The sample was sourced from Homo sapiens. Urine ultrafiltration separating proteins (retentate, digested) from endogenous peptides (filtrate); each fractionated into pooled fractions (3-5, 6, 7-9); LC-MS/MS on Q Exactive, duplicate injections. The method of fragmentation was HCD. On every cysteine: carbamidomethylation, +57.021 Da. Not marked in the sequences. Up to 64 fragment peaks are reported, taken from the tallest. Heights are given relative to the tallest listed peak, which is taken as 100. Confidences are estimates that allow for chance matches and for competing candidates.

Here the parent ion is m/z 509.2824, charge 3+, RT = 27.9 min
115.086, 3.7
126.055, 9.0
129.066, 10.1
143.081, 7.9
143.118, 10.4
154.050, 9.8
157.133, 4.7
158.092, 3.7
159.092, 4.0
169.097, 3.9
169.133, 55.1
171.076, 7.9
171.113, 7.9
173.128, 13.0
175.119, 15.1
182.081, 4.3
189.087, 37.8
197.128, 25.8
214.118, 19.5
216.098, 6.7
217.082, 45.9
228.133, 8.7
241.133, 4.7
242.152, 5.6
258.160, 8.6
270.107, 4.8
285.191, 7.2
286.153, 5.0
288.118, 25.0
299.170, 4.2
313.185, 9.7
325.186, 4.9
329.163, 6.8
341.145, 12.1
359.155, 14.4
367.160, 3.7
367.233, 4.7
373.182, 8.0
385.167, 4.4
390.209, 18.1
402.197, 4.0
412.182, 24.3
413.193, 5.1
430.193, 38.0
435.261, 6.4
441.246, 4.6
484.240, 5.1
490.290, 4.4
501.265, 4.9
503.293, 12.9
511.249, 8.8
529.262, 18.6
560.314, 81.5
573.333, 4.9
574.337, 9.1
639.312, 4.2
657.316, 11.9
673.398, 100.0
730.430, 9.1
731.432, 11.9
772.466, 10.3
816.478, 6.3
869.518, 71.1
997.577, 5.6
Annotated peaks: 115.086 is int(AA-CO) | 143.081 is int(AA) | 143.118 is int(AV-CO) | 158.092 is y1-NH3 | 169.133 is int(PV-CO) | 171.113 is int(AV) | 175.119 is y1 | 189.087 is a2 | 197.128 is int(PV) | 214.118 is int(AAA) | 216.098 is int(SQ) | 217.082 is b2 | 228.133 is int(VQ) | 270.107 is b3-H2O | 286.153 is y2-NH3 | 288.118 is b3 | 299.170 is int(AVQ) | 313.185 is int(AAAV) | 325.186 is int(VQP) | 341.145 is b4-H2O | 359.155 is b4 | 367.233 is int(PVIG) | 373.182 is y3-NH3 | 390.209 is y3 | 402.197 is a5 | 412.182 is b5-H2O | 430.193 is b5 | 435.261 is y8++ | 490.290 is y9-H2O++ | 501.265 is a6 | 503.293 is y4 | 511.249 is b6-H2O | 529.262 is b6 | 560.314 is y5 | 639.312 is b7-H2O | 657.316 is b7 | 673.398 is y6 | 772.466 is y7 | 869.518 is y8 | 997.577 is y9
ID: SEAAAVQPVIGISQR
Confidence in the match: 0.99
Competing matches: -
Chemical formula: C65H112N20O22
Calculated mass: 1524.8260 Da
Precursor error: -0.4 ppm
Explained intensity: 82%
Protein match: Phosphoinositide-3-kinase-interacting protein 1 (PIK3IP1, Q96FE7)
Observed mass: 1524.825 Da